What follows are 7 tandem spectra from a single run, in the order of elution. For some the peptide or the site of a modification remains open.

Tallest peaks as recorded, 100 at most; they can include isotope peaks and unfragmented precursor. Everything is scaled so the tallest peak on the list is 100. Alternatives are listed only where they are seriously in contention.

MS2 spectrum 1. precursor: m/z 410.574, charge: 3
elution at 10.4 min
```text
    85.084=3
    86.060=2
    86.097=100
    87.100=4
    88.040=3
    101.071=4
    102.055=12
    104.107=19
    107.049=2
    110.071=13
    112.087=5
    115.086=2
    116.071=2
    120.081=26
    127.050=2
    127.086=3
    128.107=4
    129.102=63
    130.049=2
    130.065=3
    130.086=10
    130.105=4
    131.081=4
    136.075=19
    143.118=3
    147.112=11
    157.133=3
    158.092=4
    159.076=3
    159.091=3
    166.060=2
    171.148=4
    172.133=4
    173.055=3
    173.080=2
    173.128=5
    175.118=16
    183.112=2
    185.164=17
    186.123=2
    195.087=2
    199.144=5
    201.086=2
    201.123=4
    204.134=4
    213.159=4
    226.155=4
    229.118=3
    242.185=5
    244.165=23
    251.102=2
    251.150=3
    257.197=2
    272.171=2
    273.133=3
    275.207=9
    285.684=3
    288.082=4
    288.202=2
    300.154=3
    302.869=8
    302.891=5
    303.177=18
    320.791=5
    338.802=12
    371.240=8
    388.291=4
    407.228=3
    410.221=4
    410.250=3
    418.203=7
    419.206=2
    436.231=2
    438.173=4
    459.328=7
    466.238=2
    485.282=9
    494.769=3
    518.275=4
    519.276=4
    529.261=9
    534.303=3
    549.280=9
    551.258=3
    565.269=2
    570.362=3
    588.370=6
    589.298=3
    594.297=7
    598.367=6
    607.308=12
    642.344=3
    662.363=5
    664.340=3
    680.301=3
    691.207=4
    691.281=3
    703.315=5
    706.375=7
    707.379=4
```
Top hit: LKGDDLQ[Deamidated]AIKK - highly likely
Calculated mass: 1228.7027 Da | Explained intensity: 35% | Protein match: Heterogeneous nuclear ribonucleoproteins C1/C2 (Hnrnpc, Q9Z204)
Annotation:
ion	m/z
imm(L/I)	86.10
y1-H2O	129.10
y1	147.11
y1-NH3	130.09
b5	529.26
y2	275.21
y4	459.33
y5	588.37
b2	242.19
int(GDD)	288.08
y3	388.29
imm(L/I) M+1	87.10
imm(D)	88.04
b6	642.34
y9++	494.77
y2-H2O	257.20

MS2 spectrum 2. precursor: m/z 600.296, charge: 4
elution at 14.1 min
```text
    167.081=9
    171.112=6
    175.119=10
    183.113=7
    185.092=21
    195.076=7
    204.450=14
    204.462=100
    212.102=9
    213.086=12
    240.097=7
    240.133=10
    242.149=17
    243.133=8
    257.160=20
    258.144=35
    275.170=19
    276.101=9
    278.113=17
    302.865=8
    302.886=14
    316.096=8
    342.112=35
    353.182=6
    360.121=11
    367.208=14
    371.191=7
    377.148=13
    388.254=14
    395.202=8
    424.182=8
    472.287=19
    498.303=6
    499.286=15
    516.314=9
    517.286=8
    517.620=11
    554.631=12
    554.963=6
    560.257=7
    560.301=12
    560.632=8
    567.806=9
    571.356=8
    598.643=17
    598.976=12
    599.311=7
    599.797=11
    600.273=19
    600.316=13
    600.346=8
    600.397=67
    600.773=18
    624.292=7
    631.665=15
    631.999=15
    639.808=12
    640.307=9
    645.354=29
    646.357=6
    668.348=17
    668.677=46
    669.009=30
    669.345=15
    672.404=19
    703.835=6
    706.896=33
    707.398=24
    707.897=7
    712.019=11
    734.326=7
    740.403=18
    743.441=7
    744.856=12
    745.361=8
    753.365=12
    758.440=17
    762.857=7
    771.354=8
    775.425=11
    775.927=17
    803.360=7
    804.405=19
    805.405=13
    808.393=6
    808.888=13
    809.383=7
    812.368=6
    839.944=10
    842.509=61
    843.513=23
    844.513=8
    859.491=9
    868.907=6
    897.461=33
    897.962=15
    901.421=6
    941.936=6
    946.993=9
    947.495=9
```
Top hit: QTM[Oxidation]Q[Deamidated]VDEHARPQTTLEQLQK - less likely or Q[Deamidated]TM[Oxidation]QVDEHARPQTTLEQLQK - less likely
Positional isomers that this scan does not fully resolve.
Annotation, assuming the first:
ion	m/z
y2-NH3	258.14
y12++	706.90
y15++	897.46
y5	645.35
y12++ M+1	707.40
y2-H2O	257.16
y2	275.17
y13++ M+1	775.93
y15+++	598.64
y6	758.44
y16+++ M+1	632.00
y15++ M+1	897.96
y16+++	631.67
y4-NH3	499.29
y3	388.25
b3	377.15
b2-NH3	213.09
y15+++ M+1	598.98
y14+++	560.30
y13+++ M+1	517.62
b3-NH3	360.12
y13++	775.43
y14++	839.94
b2-H2O	212.10
y7	859.49
y4	516.31
y16++	946.99
y16++ M+1	947.50
y13+++	517.29
y14+++ M+1	560.63
y12++ M+2	707.90
int(LEQ)	371.19
y15+++ M+2	599.31
y5 M+1	646.36
b16++	941.94
y4-H2O	498.30
int(LEQ-H2O)	353.18

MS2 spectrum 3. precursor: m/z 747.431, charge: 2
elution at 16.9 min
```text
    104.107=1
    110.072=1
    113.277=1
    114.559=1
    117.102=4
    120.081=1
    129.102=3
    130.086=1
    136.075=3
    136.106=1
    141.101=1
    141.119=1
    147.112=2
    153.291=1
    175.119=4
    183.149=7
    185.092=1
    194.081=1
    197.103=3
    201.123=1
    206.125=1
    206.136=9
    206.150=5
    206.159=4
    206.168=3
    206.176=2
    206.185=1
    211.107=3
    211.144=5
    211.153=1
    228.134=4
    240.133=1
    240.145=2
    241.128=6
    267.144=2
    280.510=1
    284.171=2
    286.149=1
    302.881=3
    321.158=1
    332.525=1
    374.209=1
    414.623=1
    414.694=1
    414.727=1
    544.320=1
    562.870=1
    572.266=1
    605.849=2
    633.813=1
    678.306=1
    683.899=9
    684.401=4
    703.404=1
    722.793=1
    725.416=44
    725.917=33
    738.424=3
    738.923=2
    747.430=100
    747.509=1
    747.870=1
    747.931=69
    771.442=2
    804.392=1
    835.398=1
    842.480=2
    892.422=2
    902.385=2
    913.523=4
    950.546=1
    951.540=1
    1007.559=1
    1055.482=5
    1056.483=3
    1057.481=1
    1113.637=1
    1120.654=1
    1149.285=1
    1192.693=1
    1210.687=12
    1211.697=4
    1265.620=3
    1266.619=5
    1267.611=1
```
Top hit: [Delta:H(2)C(2)]-TRPTVAAGAVGLAQR - more likely than not
Annotation:
ion	m/z
precursor++	747.43
precursor++ M+1	747.93
y13	1210.69
y14++	683.90
y1	175.12
int(GAV)	228.13
y10	913.52
y13 M+1	1211.70
y14++ M+1	684.40
precursor-H2O++	738.42
precursor-H2O++ M+1	738.92
b2	284.17
b2-NH3	267.14
y9	842.48
y8	771.44
y13++	605.85
y5	544.32
y2-NH3	286.15
b11	1007.56
y13-H2O	1192.69
b10	950.55
y12	1113.64
y3	374.21
b12	1120.65

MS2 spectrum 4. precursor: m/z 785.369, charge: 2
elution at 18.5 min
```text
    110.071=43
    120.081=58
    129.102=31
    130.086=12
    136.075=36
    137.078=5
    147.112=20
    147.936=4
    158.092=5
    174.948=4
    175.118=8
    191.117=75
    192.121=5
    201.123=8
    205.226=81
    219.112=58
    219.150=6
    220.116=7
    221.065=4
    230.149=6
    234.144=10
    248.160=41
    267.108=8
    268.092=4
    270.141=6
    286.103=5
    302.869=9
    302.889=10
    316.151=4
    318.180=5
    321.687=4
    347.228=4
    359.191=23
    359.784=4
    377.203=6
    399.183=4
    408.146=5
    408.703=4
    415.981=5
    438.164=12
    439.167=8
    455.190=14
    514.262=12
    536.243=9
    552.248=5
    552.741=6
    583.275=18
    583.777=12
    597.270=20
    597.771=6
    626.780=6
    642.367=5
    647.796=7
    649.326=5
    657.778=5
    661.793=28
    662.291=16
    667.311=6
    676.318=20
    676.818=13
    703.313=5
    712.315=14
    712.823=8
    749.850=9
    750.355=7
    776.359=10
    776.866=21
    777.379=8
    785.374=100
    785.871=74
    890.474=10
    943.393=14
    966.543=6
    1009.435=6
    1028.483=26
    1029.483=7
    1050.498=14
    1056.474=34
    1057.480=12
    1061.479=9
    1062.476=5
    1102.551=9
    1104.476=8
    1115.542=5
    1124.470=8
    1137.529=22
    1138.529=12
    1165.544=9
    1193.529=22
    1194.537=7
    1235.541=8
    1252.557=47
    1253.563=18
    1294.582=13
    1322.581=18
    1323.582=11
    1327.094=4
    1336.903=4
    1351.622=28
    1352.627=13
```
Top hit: unidentified

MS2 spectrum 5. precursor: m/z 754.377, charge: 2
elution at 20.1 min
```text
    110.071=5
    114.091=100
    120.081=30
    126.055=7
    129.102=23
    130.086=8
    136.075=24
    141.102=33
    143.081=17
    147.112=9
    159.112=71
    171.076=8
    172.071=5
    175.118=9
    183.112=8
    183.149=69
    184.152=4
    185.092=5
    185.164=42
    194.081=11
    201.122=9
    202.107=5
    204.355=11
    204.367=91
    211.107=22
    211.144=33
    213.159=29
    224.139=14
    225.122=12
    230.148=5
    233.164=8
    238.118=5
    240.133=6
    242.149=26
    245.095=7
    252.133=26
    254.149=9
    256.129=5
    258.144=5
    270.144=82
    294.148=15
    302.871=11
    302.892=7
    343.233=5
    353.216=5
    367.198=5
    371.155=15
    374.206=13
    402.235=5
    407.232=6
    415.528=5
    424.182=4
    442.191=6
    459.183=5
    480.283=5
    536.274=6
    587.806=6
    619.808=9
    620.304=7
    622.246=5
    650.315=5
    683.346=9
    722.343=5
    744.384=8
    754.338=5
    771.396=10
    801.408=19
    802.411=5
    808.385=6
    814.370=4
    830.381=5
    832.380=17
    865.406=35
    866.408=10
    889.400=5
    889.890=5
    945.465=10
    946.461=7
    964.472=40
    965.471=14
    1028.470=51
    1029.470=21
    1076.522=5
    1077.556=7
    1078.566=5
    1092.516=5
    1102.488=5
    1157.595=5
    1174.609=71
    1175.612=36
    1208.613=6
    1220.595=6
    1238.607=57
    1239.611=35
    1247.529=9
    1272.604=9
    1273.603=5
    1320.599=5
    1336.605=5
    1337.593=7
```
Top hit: [Acetyl]-VQPIYGGTNEIM[Oxidation]K - more likely than not
Annotation:
ion	m/z
a1	114.09
b2	270.14
y11-CH4SO	1174.61
y11	1238.61
y9	1028.47
y9-CH4SO	964.47
y11-CH4SO M+1	1175.61
y8	865.41
y11 M+1	1239.61
b2-H2O	252.13
a2	242.15
imm(Y)	136.08
y1-H2O	129.10
y9 M+1	1029.47
y8-CH4SO	801.41
y2	294.15
y9-CH4SO M+1	965.47
int(PIY)	374.21
y8 M+1	866.41
y1	147.11
b6-NH3	683.35
y11++	619.81
y1-NH3	130.09
y7-CH4SO	744.38
y11++ M+1	620.30
y10-CH4SO	1077.56
y7	808.39
y4	536.27
y11-CH4SO++	587.81
y11-H2O	1220.60
y3	407.23
b3	367.20
y5	650.32
y2-CH4SO	230.15
y8-CH4SO M+1	802.41
b4	480.28
y10-CH4SO M+1	1078.57
y3-CH4SO	343.23

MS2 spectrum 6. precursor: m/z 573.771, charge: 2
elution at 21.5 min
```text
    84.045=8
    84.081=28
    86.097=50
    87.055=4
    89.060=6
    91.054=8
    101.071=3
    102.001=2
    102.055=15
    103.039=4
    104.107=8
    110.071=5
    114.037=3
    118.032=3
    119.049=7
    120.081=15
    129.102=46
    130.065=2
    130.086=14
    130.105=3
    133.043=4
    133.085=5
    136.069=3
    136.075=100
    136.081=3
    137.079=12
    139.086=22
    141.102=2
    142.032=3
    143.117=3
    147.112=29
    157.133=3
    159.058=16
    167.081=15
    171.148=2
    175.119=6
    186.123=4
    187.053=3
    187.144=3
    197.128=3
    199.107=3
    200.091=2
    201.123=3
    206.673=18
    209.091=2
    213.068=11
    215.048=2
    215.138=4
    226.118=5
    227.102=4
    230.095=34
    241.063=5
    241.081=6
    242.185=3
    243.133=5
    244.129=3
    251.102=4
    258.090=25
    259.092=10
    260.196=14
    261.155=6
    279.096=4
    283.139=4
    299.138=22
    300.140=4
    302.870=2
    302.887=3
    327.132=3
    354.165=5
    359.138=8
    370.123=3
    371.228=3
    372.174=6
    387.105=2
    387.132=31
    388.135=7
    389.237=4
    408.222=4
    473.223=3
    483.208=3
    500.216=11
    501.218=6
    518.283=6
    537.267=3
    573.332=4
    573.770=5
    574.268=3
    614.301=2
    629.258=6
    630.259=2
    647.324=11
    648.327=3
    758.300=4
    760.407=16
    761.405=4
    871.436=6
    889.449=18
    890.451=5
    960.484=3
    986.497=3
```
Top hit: [Delta:H(2)C(2)]-C[Carbamidomethyl]AELEEELK - highly likely
Calculated mass: 1145.5274 Da | Explained intensity: 54% | Protein match: Tropomyosin alpha-1 chain (Tpm1, P58771)
Annotation:
ion	m/z
imm(L/I)	86.10
y1-H2O	129.10
a2	230.10
b3	387.13
y1	147.11
imm(K-NH3)	84.08
b2	258.09
y7	889.45
a1	159.06
y6	760.41
imm(E)	102.06
y2	260.20
y1-NH3	130.09
y5	647.32
b4	500.22
b2 M+1	259.09
imm(E-H2O)	84.05
a3	359.14
int(EEE)	388.14
b5	629.26
y4	518.28
int(ELEE)	501.22
int(ELE)	372.17
y7-H2O	871.44
precursor++	573.77
y7 M+1	890.45
int(ELE-H2O)	354.17
imm(C(cam))	133.04
y6 M+1	761.41
b6	758.30
y3	389.24
b1	187.05
precursor++ M+1	574.27
int(EEE-H2O)	370.12
y5 M+1	648.33
y3-H2O	371.23
y2-H2O	242.19
y1-H2O M+1	130.11
y8	960.48
b5 M+1	630.26

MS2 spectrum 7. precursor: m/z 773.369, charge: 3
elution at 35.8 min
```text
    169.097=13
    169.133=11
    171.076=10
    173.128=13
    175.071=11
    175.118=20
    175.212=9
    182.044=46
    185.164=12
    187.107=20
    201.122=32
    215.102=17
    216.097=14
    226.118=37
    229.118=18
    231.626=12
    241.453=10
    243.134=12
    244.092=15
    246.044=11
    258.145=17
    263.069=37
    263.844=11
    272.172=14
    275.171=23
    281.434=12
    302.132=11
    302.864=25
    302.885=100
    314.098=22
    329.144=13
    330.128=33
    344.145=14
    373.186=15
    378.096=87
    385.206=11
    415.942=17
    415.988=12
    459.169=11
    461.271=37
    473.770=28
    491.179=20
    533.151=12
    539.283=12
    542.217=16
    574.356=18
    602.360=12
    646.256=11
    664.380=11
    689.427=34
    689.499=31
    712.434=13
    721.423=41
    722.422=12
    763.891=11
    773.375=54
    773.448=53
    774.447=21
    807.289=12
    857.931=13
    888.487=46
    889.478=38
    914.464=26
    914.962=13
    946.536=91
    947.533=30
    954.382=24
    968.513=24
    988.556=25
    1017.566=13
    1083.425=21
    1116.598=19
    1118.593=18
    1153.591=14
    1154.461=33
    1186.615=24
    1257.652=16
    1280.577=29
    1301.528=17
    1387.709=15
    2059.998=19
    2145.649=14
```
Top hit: DM[Oxidation]DLIDVNEAFAPQFLSVQK and a sodium ion in place of a proton (+21.982 Da), position not fixed by the fragments - highly likely
Protein match: 3-ketoacyl-CoA thiolase, mitochondrial (Acaa2, Q8BWT1)
Annotation:
ion	m/z
y8	946.54
b3	378.10
y6	721.42
b2	263.07
y4	461.27
b10	1154.46
y8 M+1	947.53
y8++	473.77
y16++	914.46
b8	954.38
y2	275.17
b3-CH4SO	314.10
b9	1083.43
b4	491.18
y5	574.36
b11	1301.53
y2-NH3	258.15
int(PQF)	373.19
y9	1017.57
y16++ M+1	914.96
y6 M+1	722.42

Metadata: Origin (species): Mus musculus. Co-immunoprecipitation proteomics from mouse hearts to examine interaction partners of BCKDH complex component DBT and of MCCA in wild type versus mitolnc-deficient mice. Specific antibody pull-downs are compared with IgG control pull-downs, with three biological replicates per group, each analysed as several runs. Experimental condition: treatment: anti-MCCA antibody pull-down. Digestion: trypsin. The instrument was Q Exactive, and the fragmentation method was HCD.